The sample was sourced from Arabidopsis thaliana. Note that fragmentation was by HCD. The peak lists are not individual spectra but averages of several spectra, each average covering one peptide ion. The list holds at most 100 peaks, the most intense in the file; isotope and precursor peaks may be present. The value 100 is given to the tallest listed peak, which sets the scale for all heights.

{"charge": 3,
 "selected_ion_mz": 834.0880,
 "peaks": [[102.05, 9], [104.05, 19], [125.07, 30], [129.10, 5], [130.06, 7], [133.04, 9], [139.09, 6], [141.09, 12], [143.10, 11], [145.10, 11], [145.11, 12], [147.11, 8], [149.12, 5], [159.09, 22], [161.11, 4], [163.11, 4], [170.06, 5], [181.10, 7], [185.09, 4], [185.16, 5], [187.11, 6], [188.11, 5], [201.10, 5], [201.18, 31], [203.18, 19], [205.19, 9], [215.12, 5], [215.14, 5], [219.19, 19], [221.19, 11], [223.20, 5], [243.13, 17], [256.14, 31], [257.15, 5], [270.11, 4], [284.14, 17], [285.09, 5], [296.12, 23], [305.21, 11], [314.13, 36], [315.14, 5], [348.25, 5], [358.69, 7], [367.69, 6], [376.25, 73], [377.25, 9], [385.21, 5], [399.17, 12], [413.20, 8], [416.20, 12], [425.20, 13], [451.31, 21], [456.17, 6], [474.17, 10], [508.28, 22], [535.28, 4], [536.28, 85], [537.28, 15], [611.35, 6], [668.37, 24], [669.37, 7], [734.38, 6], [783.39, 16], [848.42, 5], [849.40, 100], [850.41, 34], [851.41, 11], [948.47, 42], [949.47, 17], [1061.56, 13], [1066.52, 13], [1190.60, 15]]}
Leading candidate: [+304.2054]-AC[+57.0215]PTDVLEMIPWDGC[+57.0215]K[+304.2054]
Assignment confidence: very high
Other candidates: none close
Modifications: an iTRAQ 8-plex tag on the N-terminus, carbamidomethylation on C2, carbamidomethylation on C15 and an iTRAQ 8-plex tag on K16
Chemical formula: C95[13C]14H174N26[15N]2O32S3
From protein: Photosystem I iron-sulfur center (psaC, P62090)
Protein positions: 20-35
Species: Arabidopsis thaliana
Order not shown by the fragments: P3-T4, M9-I10, P11-W12
Fragment annotation: 102.05 -> immonium E, 104.05 -> immonium M, 133.04 -> immonium C(cam), 159.09 -> immonium W, 215.14 -> internal LE-CO, 243.13 -> internal LE, 256.14 -> internal PW-CO, 257.15 -> internal PW-CO isotope, 284.14 -> internal PW, 296.12 -> internal PTD-H2O, 305.21 -> intact tag, 314.13 -> internal PTD, 315.14 -> internal PTD isotope, 348.25 -> a1+, 376.25 -> b1+, 377.25 -> b1+ isotope, 399.17 -> internal PWD, 413.20 -> internal PTDV, 451.31 -> y1+, 474.17 -> internal C[+57.0215]PTD, 508.28 -> a2+, 536.28 -> b2+, 537.28 -> b2+ isotope, 611.35 -> y2+, 668.37 -> y3+, 669.37 -> y3+ isotope, 734.38 -> b4+, 783.39 -> y4+, 849.40 -> b5+, 850.41 -> b5+ isotope, 851.41 -> b5+ 2nd isotope, 948.47 -> b6+, 949.47 -> b6+ isotope, 1061.56 -> b7+, 1066.52 -> y6+, 1190.60 -> b8+